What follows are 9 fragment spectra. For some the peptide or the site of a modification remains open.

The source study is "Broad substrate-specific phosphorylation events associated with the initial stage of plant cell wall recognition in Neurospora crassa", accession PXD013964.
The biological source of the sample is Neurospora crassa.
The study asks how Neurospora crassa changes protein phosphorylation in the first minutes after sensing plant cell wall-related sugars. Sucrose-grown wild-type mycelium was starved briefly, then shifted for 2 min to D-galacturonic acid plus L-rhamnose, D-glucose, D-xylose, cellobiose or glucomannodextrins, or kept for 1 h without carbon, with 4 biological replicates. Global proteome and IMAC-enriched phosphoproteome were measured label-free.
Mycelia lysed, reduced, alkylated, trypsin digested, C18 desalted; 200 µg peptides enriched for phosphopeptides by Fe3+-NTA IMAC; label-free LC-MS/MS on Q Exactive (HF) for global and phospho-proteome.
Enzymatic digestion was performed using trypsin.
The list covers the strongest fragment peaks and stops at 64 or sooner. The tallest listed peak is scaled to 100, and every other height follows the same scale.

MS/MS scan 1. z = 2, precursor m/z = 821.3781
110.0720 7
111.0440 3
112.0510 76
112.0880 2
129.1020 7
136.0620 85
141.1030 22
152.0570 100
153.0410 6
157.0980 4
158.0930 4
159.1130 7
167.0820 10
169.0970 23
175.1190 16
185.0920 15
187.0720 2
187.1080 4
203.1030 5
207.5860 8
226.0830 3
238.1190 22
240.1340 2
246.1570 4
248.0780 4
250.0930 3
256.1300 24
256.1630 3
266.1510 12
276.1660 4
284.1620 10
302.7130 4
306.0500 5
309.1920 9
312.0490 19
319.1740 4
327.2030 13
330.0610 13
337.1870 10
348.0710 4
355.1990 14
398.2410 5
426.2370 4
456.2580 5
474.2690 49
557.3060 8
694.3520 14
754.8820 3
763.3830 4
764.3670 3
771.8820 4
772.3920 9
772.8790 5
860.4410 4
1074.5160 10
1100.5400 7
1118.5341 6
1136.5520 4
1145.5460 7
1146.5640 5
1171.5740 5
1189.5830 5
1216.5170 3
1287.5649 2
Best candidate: APSVAGSNTTTT[Phospho]PTTR - probable
What each peak is: immonium R-NH3 = 112.0880, a2 = 141.1030, y1-NH3 = 158.0930, b2 = 169.0970, y1 = 175.1190, b3-H2O = 238.1190, b3 = 256.1300, internal-PSV-H2O = 266.1510, y2 = 276.1660, internal-PSV = 284.1620, a4 = 327.2030, b4-H2O = 337.1870, b4 = 355.1990, a5 = 398.2410, b5 = 426.2370, y4-H2O = 456.2580, y4 = 474.2690, y5-H3PO4 = 557.3060, parent-H3PO4^2 = 772.3920, y8-H3PO4 = 860.4410, y11-H3PO4 = 1118.5341, y12-H3PO4 = 1189.5830, y11 = 1216.5170, y12 = 1287.5649

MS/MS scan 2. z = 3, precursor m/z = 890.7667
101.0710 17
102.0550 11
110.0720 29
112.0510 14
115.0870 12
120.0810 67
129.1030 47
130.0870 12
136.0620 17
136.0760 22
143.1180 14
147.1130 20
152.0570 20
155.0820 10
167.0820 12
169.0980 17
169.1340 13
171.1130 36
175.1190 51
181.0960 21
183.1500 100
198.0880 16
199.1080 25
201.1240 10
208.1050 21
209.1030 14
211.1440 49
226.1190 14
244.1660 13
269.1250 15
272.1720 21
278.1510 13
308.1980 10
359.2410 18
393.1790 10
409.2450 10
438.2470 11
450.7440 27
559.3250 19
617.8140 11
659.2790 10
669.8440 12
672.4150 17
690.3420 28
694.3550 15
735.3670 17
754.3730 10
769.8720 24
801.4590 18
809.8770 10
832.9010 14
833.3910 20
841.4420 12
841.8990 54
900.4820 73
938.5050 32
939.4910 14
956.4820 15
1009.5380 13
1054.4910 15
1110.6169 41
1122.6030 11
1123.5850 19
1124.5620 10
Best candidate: GLQS[Phospho]PPESPVPT[Phospho]PLPLPLSQDNVK - unlikely or GLQSPPES[Phospho]PVPT[Phospho]PLPLPLSQDNVK - unlikely or GLQS[Phospho]PPES[Phospho]PVPTPLPLPLSQDNVK - unlikely
Positional isomers that this scan does not fully resolve.
What each peak is for the leading candidate: immonium Q = 101.0710, immonium E = 102.0550, y1-H2O = 129.1030, y1-NH3 = 130.0870, a2 = 143.1180, y1 = 147.1130, b2 = 171.1130, y8^2 = 450.7440, y6 = 690.3420, y8 = 900.4820, y10 = 1110.6169

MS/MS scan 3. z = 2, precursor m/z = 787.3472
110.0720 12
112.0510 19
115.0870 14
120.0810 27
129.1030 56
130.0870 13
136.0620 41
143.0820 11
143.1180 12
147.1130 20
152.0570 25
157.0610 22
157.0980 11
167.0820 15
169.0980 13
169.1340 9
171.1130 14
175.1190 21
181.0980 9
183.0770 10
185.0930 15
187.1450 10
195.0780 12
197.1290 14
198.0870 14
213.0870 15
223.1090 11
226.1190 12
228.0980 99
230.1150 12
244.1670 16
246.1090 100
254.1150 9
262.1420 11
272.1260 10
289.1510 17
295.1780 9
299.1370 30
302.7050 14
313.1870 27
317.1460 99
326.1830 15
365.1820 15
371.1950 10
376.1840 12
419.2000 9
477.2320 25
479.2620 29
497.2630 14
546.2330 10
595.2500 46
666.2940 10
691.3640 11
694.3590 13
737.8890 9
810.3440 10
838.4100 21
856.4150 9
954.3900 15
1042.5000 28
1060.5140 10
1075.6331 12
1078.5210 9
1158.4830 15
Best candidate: SSAAVGFGSGSAPSS[Phospho]PK - probable or SSAAVGFGSGSAPS[Phospho]SPK - unlikely
Positional isomers that this scan does not fully resolve.
What each peak is for the leading candidate: internal-AA-CO = 115.0870, immonium F = 120.0810, y1-H2O = 129.1030, y1-NH3 = 130.0870, internal-AA = 143.0820, internal-AV-CO = 143.1180, y1 = 147.1130, b2-H2O = 157.0610, internal-VG = 157.0980, internal-PS-H2O = 167.0820, internal-AP = 169.0980, internal-AV = 171.1130, internal-PS = 185.0930, b3-H2O = 228.0980, internal-SAA = 230.1150, y2 = 244.1670, b3 = 246.1090, a4 = 289.1510, b4-H2O = 299.1370, y3-H3PO4 = 313.1870, b4 = 317.1460, y5 = 595.2500, y6 = 666.2940, y8 = 810.3440, y10-H3PO4 = 856.4150, y10 = 954.3900, y12-H3PO4 = 1060.5140, y12 = 1158.4830

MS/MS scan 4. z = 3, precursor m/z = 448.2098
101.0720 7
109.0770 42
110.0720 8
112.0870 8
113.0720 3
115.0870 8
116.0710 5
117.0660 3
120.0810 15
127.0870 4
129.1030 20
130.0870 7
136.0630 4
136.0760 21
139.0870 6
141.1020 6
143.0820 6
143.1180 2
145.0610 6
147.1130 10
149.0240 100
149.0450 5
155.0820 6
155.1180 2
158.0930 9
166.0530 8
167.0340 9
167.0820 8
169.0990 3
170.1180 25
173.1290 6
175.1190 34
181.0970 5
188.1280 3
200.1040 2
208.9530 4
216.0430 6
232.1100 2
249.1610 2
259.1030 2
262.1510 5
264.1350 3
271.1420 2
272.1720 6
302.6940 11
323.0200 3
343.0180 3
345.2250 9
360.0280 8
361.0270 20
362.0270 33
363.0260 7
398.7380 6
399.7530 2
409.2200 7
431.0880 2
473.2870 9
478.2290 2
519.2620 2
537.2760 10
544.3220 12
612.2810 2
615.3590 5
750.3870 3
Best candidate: TS[Phospho]PYQAAAQAVR - possible or TSPY[Phospho]QAAAQAVR - unlikely or T[Phospho]SPYQAAAQAVR - unlikely
Positional isomers that this scan does not fully resolve.
What each peak is for the leading candidate: immonium Q = 101.0720, immonium R-NH3 = 112.0870, immonium Y = 136.0760, y1-NH3 = 158.0930, y1 = 175.1190, y3 = 345.2250, y4 = 473.2870, y5 = 544.3220, y11-H2O^2 = 612.2810, y6 = 615.3590

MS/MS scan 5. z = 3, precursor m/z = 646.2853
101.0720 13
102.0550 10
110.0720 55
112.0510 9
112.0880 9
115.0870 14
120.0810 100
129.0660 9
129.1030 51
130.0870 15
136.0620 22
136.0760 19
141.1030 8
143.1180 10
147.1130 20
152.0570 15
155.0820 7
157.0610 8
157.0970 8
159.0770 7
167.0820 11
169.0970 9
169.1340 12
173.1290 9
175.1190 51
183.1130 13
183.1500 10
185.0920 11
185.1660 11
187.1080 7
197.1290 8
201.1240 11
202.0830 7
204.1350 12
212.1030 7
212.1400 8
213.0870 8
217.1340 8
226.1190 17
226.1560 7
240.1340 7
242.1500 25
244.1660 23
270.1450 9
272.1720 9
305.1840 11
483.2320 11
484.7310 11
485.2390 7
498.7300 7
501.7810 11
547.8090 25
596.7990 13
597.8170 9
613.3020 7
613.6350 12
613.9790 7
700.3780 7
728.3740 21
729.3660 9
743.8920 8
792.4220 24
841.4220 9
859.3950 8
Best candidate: S[Phospho]SLSSNFSNGSFSHLTGK - unlikely or SS[Phospho]LSSNFSNGSFSHLTGK - unlikely or SSLSSNFSNGSFS[Phospho]HLTGK - unlikely or SSLSSNFSNGS[Phospho]FSHLTGK - unlikely
Positional isomers that this scan does not fully resolve.
What each peak is for the leading candidate: immonium H = 110.0720, immonium F = 120.0810, y1-H2O = 129.1030, y1-NH3 = 130.0870, y1 = 147.1130, b2-H3PO4 = 157.0610, y2-NH3 = 187.1080, y4-NH3^2 = 201.1240, y2 = 204.1350, b3-H3PO4 = 270.1450, y3 = 305.1840, parent-H3PO4^3 = 613.6350

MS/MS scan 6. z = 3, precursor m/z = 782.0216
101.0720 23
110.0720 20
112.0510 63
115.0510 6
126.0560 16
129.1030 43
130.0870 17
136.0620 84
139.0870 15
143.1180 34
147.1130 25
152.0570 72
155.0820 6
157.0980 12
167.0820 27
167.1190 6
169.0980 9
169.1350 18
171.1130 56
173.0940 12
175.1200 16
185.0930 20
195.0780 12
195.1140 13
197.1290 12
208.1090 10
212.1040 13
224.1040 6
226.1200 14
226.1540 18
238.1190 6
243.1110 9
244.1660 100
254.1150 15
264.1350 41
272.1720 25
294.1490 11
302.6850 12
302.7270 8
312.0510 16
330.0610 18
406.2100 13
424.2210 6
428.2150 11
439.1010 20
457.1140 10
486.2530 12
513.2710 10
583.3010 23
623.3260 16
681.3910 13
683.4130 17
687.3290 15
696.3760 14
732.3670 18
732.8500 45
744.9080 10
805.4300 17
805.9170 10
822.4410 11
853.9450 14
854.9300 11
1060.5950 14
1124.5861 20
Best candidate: VATTS[Phospho]PPPHAT[Phospho]PVLQHQQM[Oxidation]K - likely or VATT[Phospho]SPPPHAT[Phospho]PVLQHQQM[Oxidation]K - unlikely or VAT[Phospho]TSPPPHAT[Phospho]PVLQHQQM[Oxidation]K - unlikely
Positional isomers that this scan does not fully resolve.
What each peak is for the leading candidate: immonium Q = 101.0720, immonium H = 110.0720, y1-H2O = 129.1030, y1-NH3 = 130.0870, a2 = 143.1180, y1 = 147.1130, b2 = 171.1130, a3 = 244.1660, y2 = 294.1490, y5-CH4SO = 623.3260, y5 = 687.3290, y15-H3PO4^2 = 853.9450, y9-CH4SO = 1060.5950, y9 = 1124.5861

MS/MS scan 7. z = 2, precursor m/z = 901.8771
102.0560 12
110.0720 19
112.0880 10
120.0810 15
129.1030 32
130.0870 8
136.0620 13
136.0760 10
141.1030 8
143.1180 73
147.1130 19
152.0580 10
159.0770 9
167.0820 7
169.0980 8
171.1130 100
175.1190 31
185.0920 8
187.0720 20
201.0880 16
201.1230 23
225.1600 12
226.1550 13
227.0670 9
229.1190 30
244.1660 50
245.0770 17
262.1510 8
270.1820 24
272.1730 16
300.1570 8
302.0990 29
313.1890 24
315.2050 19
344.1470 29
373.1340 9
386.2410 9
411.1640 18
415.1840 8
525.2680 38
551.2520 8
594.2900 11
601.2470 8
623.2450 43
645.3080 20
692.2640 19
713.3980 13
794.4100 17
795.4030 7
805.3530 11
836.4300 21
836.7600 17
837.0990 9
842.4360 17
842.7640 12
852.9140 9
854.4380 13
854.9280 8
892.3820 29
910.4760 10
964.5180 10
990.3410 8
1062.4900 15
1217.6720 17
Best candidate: AVVEDEGISLS[Phospho]PDS[Phospho]PK - probable
What each peak is: immonium E = 102.0560, y1-H2O = 129.1030, y1-NH3 = 130.0870, a2 = 143.1180, y1 = 147.1130, internal-EG-CO = 159.0770, b2 = 171.1130, internal-EG = 187.0720, internal-IS = 201.1230, y2-H2O = 226.1550, internal-ED-H2O = 227.0670, internal-VE = 229.1190, y2 = 244.1660, internal-ED = 245.0770, b3 = 270.1820, internal-EGI = 300.1570, internal-DEG = 302.0990, y3-H3PO4 = 313.1890, internal-VED = 344.1470, y3 = 411.1640, internal-DEGI = 415.1840, y5-H3PO4 = 525.2680, y5 = 623.2450, y6-H3PO4 = 692.2640, y7-H3PO4 = 805.3530, y8-H3PO4 = 892.3820, y10-H3PO4 = 1062.4900

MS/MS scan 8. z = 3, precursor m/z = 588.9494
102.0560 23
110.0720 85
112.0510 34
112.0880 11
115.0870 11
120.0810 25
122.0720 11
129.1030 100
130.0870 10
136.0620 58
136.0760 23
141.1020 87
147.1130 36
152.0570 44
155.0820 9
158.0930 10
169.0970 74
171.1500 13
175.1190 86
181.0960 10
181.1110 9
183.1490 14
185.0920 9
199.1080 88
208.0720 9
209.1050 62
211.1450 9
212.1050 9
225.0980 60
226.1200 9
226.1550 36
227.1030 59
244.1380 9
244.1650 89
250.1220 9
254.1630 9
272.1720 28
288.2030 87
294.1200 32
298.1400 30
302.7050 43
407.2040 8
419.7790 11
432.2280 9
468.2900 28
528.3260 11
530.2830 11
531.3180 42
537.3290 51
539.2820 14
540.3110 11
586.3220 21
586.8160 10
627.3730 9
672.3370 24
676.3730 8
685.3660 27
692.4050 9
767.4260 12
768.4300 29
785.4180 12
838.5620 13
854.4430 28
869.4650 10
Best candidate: APEPTS[Phospho]PS[Phospho]PIKQKPK - likely or APEPT[Phospho]S[Phospho]PSPIKQKPK - unlikely
Positional isomers that this scan does not fully resolve.
What each peak is for the leading candidate: immonium E = 102.0560, y1-H2O = 129.1030, y1-NH3 = 130.0870, a2 = 141.1020, y1 = 147.1130, b2 = 169.0970, y2-H2O = 226.1550, y2 = 244.1650, b3 = 298.1400, y7^2 = 419.7790, y12-H3PO4^2 = 685.3660

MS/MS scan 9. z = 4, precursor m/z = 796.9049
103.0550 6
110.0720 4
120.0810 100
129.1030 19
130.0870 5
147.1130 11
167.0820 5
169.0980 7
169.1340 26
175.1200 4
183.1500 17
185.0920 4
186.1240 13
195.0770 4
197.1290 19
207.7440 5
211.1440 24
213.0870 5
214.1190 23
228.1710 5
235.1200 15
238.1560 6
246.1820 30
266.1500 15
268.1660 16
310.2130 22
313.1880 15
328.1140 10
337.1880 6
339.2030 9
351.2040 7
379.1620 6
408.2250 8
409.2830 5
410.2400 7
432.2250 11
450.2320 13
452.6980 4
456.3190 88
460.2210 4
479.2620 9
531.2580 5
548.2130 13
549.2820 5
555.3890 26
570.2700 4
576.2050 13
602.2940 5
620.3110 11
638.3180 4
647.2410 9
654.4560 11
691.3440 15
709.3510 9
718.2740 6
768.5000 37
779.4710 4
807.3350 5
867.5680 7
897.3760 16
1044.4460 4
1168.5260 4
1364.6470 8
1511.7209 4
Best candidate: ETS[Phospho]PVAAAPVATVPHTFSPDDFVNVVPIVK - likely or ET[Phospho]SPVAAAPVATVPHTFSPDDFVNVVPIVK - unlikely
Positional isomers that this scan does not fully resolve.
What each peak is for the leading candidate: immonium H = 110.0720, immonium F = 120.0810, y1-H2O = 129.1030, y1-NH3 = 130.0870, y1 = 147.1130, internal-SP-H2O = 167.0820, internal-AP = 169.0980, internal-PV-CO = 169.1340, internal-PI-CO = 183.1500, internal-SP = 185.0920, internal-VN-CO = 186.1240, internal-PV = 197.1290, internal-PI = 211.1440, b2-H2O = 213.0870, internal-VN = 214.1190, y2-H2O = 228.1710, internal-PH = 235.1200, y2 = 246.1820, internal-PVA = 268.1660, internal-VPI = 310.2130, internal-VNV = 313.1880, internal-PDD = 328.1140, internal-PVAA = 339.2030, internal-VVPI = 409.2830, internal-NVVP = 410.2400, y4 = 456.3190, y5 = 555.3890, internal-PHTFS = 570.2700, b5-H2O = 576.2050, b7-H3PO4 = 638.3180, b6-H2O = 647.2410, y6 = 654.4560, b8-H3PO4 = 709.3510, y7 = 768.5000, b8 = 807.3350, y8 = 867.5680